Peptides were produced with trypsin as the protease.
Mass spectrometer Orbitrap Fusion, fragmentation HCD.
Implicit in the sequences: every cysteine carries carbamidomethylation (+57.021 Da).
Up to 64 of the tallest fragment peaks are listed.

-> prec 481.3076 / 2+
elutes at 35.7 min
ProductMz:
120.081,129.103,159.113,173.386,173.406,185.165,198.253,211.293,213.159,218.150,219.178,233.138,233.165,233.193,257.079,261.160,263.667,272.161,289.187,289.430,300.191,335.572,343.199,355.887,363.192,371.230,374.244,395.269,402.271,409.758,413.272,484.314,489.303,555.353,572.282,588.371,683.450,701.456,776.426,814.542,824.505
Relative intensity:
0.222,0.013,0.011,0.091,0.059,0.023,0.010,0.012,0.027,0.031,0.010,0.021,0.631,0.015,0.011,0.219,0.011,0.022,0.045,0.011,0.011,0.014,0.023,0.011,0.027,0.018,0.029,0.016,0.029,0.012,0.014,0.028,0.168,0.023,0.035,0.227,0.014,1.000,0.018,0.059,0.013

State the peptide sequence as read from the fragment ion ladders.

The precursor's neutral mass is 960.601 Da, given m/z 481.3076 and charge 2+.

The y ions, taken from the C-terminus, build up from water plus a proton (19.018):
y2 218.150: +199.132 = possibly A + K
y3 289.187: +71.037 = A
y4 402.271: +113.084 = L/I
y5 489.303: +87.032 = S
y6 588.371: +99.068 = V
y7 701.456: +113.085 = L/I
y8 814.542: +113.086 = L/I
The last y ion falls 147.07 short of MH+, which corresponds to F

b series, read from the N-terminus, starting from a proton (1.007):
b2 261.160: +260.153 = possibly F + L/I
b3 374.244: +113.084 = L/I

These singly charged ions give only part of the sequence: FLLVSLA[gap 199.132]. L = Leu or Ile.

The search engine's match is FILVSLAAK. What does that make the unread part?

Gap 199.132 -> AK (199.132)
Whole peptide: calculated 960.601 Da, measured 960.601.

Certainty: 99%
Assigned peaks: 120.081 [imm. F], 129.103 [y1-H2O], 185.165 [internal-LV-CO], 213.159 [internal-LV], 218.150 [y2], 233.165 [a2], 261.160 [b2], 272.161 [y3-NH3], 289.187 [y3], 300.191 [internal-LVS], 343.199 [internal-SLAA], 371.230 [internal-VSLA], 374.244 [b3], 402.271 [y4], 489.303 [y5], 588.371 [y6], 683.450 [y7-H2O], 701.456 [y7], 814.542 [y8]